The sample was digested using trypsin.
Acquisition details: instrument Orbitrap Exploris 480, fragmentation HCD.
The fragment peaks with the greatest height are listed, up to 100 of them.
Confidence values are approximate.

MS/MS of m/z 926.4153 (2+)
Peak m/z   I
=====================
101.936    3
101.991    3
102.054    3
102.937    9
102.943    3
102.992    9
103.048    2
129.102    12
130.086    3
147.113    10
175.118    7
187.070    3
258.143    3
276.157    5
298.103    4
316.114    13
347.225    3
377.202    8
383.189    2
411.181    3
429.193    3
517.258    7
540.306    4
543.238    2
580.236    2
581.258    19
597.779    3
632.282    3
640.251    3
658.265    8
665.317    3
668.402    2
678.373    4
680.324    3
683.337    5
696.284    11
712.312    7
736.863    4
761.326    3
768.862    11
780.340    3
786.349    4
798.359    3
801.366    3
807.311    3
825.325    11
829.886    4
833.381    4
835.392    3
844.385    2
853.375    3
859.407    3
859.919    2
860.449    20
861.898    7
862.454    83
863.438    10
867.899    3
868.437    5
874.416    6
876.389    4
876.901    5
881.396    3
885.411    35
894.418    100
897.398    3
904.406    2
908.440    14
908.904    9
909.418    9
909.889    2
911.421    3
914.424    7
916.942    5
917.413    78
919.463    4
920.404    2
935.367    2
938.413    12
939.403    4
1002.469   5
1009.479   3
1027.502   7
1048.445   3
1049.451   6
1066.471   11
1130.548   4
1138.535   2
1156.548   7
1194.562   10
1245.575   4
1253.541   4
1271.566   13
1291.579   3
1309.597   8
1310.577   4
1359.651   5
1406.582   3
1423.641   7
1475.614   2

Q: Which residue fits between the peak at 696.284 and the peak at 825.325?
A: The match is glutamate (E): gap 129.041, residue mass 129.043.

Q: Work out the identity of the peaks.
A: y1+ +K at 147.113, y2+ +E at 276.157, y3+ +T at 377.202, y5+ +GM[+15.9949] at 581.258, y6+ +D at 696.284, y7+ +E at 825.325, y8+ +L at 938.413, y9+ +Q at 1066.471, y10+ +K at 1194.562, y10++ at 597.779, y11+ +D at 1309.597, y12+ +N at 1423.641, y12++ at 712.312, y13++ +L at 768.862, y14++ +E at 833.381, y15++ +G at 861.898, b2+ +EG at 187.070, b3+ +E at 316.114, b4+ +L at 429.193, b5+ +N at 543.238, b6+ +D at 658.265, b7+ +K at 786.349, b8+ +Q at 914.424, b9+ +L at 1027.502, b10+ +E at 1156.548, b11+ +D at 1271.566, b13+ +GM[+15.9949] at 1475.614, b15++ +TE at 853.375, y1-H2O+ at 129.102, y1-NH3+ at 130.086, y2-H2O+ at 258.143, y5-CH4SO+ at 517.258, y6-CH4SO+ at 632.282, y7-CH4SO+ at 761.326, y7-H2O+ at 807.311, y8-CH4SO+ at 874.416, y8-H2O+ at 920.404, y9-CH4SO+ at 1002.469, y9-H2O+ at 1048.445, y9-NH3+ at 1049.451, y11-H2O+ at 1291.579, y12-CH4SO++ at 680.324, y13-CH4SO++ at 736.863, b3-H2O+ at 298.103, b4-H2O+ at 411.181, b6-H2O+ at 640.251, b8-NH3+ at 897.398, b9-H2O+ at 1009.479, b10-H2O+ at 1138.535, b11-H2O+ at 1253.541, b12-H2O+ at 1310.577, b14-NH3++ at 780.340, a1+ at 102.054, precursor-CH4SO++ at 894.418, precursor-H2O++ at 917.413

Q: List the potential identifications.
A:
1. EGELNDKQLEDGM[+15.9949]TEK - confident, 99%

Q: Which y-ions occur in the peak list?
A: y1, y2, y3, y5, y6, y7, y8, y9, y10, y11, y12, y13, y14 and y15.

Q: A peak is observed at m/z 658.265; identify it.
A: At m/z 658.265: b6+, corresponding to the first 6 residues (EGELND), charge 1+.